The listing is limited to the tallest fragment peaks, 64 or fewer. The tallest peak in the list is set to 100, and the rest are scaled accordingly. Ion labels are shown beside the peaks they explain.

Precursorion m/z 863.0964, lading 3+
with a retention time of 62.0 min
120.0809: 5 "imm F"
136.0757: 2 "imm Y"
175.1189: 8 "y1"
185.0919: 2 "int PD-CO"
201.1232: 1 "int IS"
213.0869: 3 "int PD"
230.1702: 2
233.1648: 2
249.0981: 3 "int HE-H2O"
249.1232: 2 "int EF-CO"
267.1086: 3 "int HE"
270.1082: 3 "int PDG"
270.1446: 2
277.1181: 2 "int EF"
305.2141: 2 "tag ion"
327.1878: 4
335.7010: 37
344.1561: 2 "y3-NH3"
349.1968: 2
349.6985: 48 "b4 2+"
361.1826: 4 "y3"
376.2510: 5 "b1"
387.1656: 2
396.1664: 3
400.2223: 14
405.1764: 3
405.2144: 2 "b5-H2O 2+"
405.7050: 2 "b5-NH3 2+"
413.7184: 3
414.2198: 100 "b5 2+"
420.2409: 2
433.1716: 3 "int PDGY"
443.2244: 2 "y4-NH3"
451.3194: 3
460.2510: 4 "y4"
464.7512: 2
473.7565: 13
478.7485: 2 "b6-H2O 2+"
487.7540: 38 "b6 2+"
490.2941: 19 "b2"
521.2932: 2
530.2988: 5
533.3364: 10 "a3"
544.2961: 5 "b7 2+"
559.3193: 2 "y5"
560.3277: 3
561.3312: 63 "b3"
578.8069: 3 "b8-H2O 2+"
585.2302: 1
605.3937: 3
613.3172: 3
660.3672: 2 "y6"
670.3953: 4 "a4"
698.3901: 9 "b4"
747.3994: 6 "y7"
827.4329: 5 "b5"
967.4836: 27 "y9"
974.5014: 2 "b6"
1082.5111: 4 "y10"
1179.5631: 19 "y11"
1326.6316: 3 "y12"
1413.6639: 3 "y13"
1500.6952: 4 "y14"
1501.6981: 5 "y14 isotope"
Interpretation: [TMTpro]-ANAHEFISSFPDGYSTVVGER
Certainty: 99%
Other contenders: none in contention
Mods: a TMTpro tag on the N-terminus
Mass error: -0.1 ppm
Explained intensity: 80%
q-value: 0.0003
Species: Rattus norvegicus
Observed mass: 2586.267 Da

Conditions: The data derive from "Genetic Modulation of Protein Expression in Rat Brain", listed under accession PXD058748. In terms of species, the sample is from Rattus norvegicus. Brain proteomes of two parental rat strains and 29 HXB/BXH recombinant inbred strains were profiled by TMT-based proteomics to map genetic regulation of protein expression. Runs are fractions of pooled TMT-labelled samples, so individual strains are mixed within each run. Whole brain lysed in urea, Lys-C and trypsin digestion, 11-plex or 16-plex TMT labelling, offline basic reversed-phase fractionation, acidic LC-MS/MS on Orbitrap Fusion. Recorded for this sample: material: whole brain. The peptides result from digestion with trypsin. Which instrument and fragmentation? Orbitrap Fusion and HCD.